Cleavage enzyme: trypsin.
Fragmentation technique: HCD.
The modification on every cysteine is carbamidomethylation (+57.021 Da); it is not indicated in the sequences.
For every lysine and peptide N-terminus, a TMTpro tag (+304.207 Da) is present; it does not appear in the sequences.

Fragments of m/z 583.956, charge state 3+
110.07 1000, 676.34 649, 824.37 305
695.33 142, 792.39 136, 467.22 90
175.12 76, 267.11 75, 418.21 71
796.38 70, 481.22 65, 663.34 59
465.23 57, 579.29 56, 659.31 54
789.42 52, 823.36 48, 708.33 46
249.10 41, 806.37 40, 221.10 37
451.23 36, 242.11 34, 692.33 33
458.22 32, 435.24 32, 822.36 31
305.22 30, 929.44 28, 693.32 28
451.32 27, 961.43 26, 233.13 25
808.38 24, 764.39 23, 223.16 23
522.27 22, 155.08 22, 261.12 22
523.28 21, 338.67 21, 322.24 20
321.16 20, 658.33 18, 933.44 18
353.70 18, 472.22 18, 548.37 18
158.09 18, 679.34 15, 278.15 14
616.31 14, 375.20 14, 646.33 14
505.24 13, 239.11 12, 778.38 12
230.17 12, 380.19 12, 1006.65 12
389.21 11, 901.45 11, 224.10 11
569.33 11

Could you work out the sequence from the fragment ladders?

In neutral form, the 3+ precursor at m/z 583.956 has a mass of 1748.846 Da.

With water plus a proton (19.018) as the starting point, the y ladder from the C-terminus reads:
y1 175.12: +156.10 = R
y3 435.24: +260.12 = possibly L/I + M(+15.99), or P + Y
y4 522.27: +87.03 = S
y5 579.29: +57.02 = G
y6 676.34: +97.05 = P
y7 789.42: +113.08 = L/I
How far from the last y ion to MH+? 960.43 = a gap, not read here

The b series goes from the N-terminus, and its starting value is a proton (1.007):
b? 523.28: +522.27 = possibly A + M(+15.99), or M + S, after taking off the terminal +304.21
b? 695.33: +172.05 = possibly D + G
b? 824.37: +129.04 = E
b? 961.43: +137.06 = H

These singly charged ions give only part of the sequence: [522.27][172.05]EHLPGS[260.12]R. Any L could be I.

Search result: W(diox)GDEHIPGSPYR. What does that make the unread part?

522.27: (tmtpro)-W(diox), 522.276 by calculation
172.05: GD, 172.048 by calculation
260.12: PY, 260.116 by calculation
Calculated mass 1748.844 Da; observed 1748.846 Da.

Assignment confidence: strong
Marked peaks: 110.07 -> immonium H, 155.08 -> internal PG, 158.09 -> y1-NH3, 175.12 -> y1, 224.10 -> internal PGS-H2O, 233.13 -> internal PY-CO, 239.11 -> internal EH-CO, 242.11 -> internal PGS, 249.10 -> internal EH-H2O, 261.12 -> internal PY, 267.11 -> internal EH, 305.22 -> cleaved tag, 321.16 -> y2-NH3, 338.67 -> y6^2, 380.19 -> internal EHI, 418.21 -> y3-NH3, 435.24 -> y3, 472.22 -> b5-H2O^2, 481.22 -> b5^2, 505.24 -> y4-NH3, 522.27 -> y4, 523.28 -> b1, 579.29 -> y5, 659.31 -> y6-NH3, 676.34 -> y6, 695.33 -> b3, 789.42 -> y7, 796.38 -> a4, 806.37 -> b4-H2O, 824.37 -> b4, 933.44 -> a5, 961.43 -> b5